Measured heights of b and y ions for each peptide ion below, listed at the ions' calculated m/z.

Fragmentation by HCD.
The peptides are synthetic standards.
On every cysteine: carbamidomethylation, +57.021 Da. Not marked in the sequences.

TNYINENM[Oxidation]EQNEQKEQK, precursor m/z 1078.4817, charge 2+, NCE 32
216.098 93 b2
275.171 18 y2
379.161 100 b3
404.214 14 y3
492.245 12 b4
532.309 24 y4
660.367 9 y5
735.331 6 b6
789.410 8 y6
832.863 11 y13 2+
903.453 14 y7
970.936 8 y15 2+
1031.512 9 y8
1160.554 11 y9
1421.633 11 y11
1664.718 14 y13

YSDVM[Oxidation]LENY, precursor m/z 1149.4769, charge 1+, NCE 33
182.081 7 y1
251.103 10 b2
296.124 18 y2
366.130 100 b3
425.167 4 y3
465.198 59 b4
538.251 5 y4
612.233 70 b5
685.286 8 y5
725.317 29 b6
854.360 16 b7
968.403 5 b8

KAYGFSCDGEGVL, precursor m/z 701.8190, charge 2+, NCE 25
132.102 24 y1
200.139 6 b2
231.170 17 y2
288.192 8 y3
363.203 12 b3
417.234 2 y4
420.224 5 b4
474.256 2 y5
493.705 3 b9 2+
558.227 16 b10 2+
567.293 38 b5
586.737 82 b11 2+
589.283 2 y6
636.272 46 b12 2+
654.325 7 b6
749.313 2 y7
814.355 6 b7
836.345 6 y8
929.382 11 b8
983.414 2 y9
986.404 6 b9
1040.435 2 y10
1115.446 32 b10
1172.468 100 b11
1203.499 2 y11
1271.536 18 b12

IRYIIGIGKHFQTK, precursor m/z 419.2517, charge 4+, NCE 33
147.113 18 y1
217.132 2 b3 2+
248.160 20 y2
270.192 35 b2
320.187 1 y8 3+
330.677 12 y5 2+
339.194 2 y9 3+
376.219 9 y3
394.724 4 y6 2+
423.235 42 y7 2+
433.256 57 b3
476.282 2 b12 3+
479.777 13 y8 2+
508.288 73 y9 2+
520.972 1 y13 3+
523.287 20 y4
546.340 100 b4
564.830 12 y10 2+
659.424 2 b5
660.346 28 y5
716.445 9 b6
788.441 2 y6
845.463 19 y7
1015.568 2 y9

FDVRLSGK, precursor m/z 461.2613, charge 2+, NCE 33
147.113 17 y1
204.134 15 y2
263.103 16 b2
291.166 9 y3
330.214 100 y6 2+
362.171 1 b3
387.727 8 y7 2+
404.250 6 y4
518.272 11 b4
560.352 12 y5
631.356 4 b5
659.420 42 y6
718.388 9 b6
774.447 52 y7

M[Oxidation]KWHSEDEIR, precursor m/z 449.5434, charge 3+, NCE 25
175.119 22 y1
276.138 8 b2
288.203 57 y2
300.142 29 b4 2+
343.658 22 b5 2+
374.677 14 y6 2+
408.179 14 b6 2+
417.246 20 y3
443.207 23 y7 2+
462.217 3 b3
465.692 19 b7 2+
530.214 29 b8 2+
532.273 65 y4
536.246 100 y8 2+
586.756 4 b9 2+
599.276 21 b4
600.294 35 y9 2+
661.315 38 y5
748.347 65 y6
885.406 8 y7

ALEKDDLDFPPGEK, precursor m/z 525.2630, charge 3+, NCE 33
147.113 9 y1
185.128 13 b2
264.145 29 y5 2+
276.155 3 y2
314.171 2 b3
333.177 9 y3
337.679 4 y6 2+
430.230 60 y4
442.266 1 b4
450.719 1 b8 2+
527.282 100 y5
557.293 5 b5
630.809 3 y11 2+
672.320 20 b6
674.351 20 y6
695.330 4 y12 2+
751.872 1 y13 2+
785.404 5 b7
789.378 12 y7
900.431 33 b8
1017.489 2 y9
1047.499 5 b9
1132.516 3 y10

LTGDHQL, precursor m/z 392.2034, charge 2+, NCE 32
132.102 8 y1
215.139 20 b2
260.160 19 y2
397.219 55 y3
512.246 8 y4
569.268 63 y5
652.305 19 b6
670.315 100 y6

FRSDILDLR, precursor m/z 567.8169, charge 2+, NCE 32
175.119 9 y1
288.203 100 y2
304.177 2 b2
506.236 10 b4
516.314 2 y4
619.320 3 b5
629.398 6 y5
732.404 4 b6
744.425 1 y6
831.457 9 y7
847.431 84 b7
960.515 3 b8

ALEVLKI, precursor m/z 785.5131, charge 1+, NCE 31
185.128 41 b2
260.197 43 y2
314.171 100 b3
373.281 23 y3
413.239 84 b4
472.349 9 y4
526.324 19 b5
601.392 6 y5
654.419 1 b6

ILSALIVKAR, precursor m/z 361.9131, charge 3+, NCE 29
175.119 16 y1
227.175 11 b2
237.163 4 y4 2+
246.156 8 y2
293.705 16 y5 2+
350.247 31 y6 2+
374.251 36 y3
385.245 10 b4
385.766 14 y7 2+
429.282 30 y8 2+
473.319 100 y4
485.824 7 y9 2+
586.404 81 y5
699.488 35 y6
770.525 15 y7
857.557 14 y8

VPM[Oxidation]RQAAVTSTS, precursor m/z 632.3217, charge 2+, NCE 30
197.128 5 b2
207.098 66 y2
294.130 20 y3
385.703 59 b7 2+
395.177 21 y4
435.237 43 b8 2+
485.761 39 b9 2+
529.277 15 b10 2+
565.283 9 y6
582.788 35 y11 2+
699.361 16 b6
770.398 61 b7
869.466 100 b8
970.514 43 b9
1057.546 31 b10
1067.515 7 y10

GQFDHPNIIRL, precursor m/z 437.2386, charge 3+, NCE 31
132.102 16 y1
186.087 17 b2
288.203 9 y2
363.237 19 y6 2+
401.287 14 y3
431.767 13 y7 2+
489.280 8 y8 2+
514.371 9 y4
562.814 18 y9 2+
628.414 15 y5
725.467 100 y6
862.526 5 y7